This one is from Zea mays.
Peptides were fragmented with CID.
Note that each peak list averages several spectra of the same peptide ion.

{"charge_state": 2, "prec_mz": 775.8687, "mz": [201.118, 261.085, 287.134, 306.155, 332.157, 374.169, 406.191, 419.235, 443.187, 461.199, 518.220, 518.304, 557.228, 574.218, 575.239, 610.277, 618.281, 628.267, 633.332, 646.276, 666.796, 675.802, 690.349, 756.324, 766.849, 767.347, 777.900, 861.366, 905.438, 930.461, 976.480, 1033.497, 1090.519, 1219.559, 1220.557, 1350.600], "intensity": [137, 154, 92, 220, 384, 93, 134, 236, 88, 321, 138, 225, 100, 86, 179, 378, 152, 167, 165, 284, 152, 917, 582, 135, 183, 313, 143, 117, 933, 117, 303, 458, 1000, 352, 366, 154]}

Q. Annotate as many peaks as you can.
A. y2 306.155; y3 419.235; y4 518.304; y5 633.332; y6 690.349; y8 905.438; y9 976.480; y10 1033.497; y11 1090.519; y12 1219.559; y12^2+ 610.277; y13 1350.600; y13^2+ 675.802; b2 201.118; b3 332.157; b4 461.199; b5 518.220; b6 575.239; b7 646.276; b9 861.366; y13-H2O^2+ 666.796; b4-H2O 443.187; b6-H2O 557.228; b7-H2O 628.267; b8-H2O 756.324; a7 618.281; precursor-H2O^2+ 766.849; precursor-NH3^2+ 767.347; int. ME 261.085; int. AQS 287.134; int. LME 374.169; y12 13C 1220.557

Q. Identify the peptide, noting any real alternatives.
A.
1) SLMEGGAQSGDVIMR	firm, 99%

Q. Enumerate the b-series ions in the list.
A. b2, b3, b4, b5, b6, b7 and b9.